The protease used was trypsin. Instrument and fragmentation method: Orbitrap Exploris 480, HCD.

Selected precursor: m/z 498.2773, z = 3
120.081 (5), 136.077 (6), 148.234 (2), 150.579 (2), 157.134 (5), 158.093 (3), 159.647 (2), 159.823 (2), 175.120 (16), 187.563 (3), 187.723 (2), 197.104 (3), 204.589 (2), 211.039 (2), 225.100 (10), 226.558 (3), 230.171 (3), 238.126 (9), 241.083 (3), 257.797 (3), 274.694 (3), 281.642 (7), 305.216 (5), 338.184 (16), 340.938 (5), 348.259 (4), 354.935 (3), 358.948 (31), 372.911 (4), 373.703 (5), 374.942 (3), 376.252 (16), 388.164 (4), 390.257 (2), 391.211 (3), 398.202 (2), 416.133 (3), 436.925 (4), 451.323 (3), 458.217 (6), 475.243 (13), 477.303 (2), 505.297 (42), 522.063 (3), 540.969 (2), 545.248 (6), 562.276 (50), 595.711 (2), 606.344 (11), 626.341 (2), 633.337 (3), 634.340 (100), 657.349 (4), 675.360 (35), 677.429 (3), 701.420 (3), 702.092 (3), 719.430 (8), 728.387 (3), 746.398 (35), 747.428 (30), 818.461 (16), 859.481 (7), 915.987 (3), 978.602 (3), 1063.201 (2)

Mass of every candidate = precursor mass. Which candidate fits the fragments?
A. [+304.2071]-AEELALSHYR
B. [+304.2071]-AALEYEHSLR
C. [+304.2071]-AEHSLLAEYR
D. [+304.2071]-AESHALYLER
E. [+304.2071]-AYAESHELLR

Choice A ([+304.2071]-AEELALSHYR). b and y ions matched in the spectrum: 15 for A, 2 for B, 4 for C, 3 for D and 2 for E.

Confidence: 99%
Peak annotations: 136.077 -> imm. Y, 158.093 -> y1-NH3, 175.120 -> y1, 197.104 -> int. SH-CO, 225.100 -> int. SH, 238.126 -> y3^2+, 281.642 -> y4^2+, 305.216 -> whole tag, 338.184 -> y2, 348.259 -> a1, 373.703 -> y6^2+, 376.252 -> b1, 388.164 -> int. SHY, 458.217 -> y3-NH3, 475.243 -> y3, 477.303 -> a2, 505.297 -> b2, 545.248 -> y4-NH3, 562.276 -> y4, 606.344 -> a3, 634.340 -> b3, 657.349 -> y5-H2O, 675.360 -> y5, 719.430 -> a4, 728.387 -> y6-H2O, 746.398 -> y6, 747.428 -> b4, 818.461 -> b5, 859.481 -> y7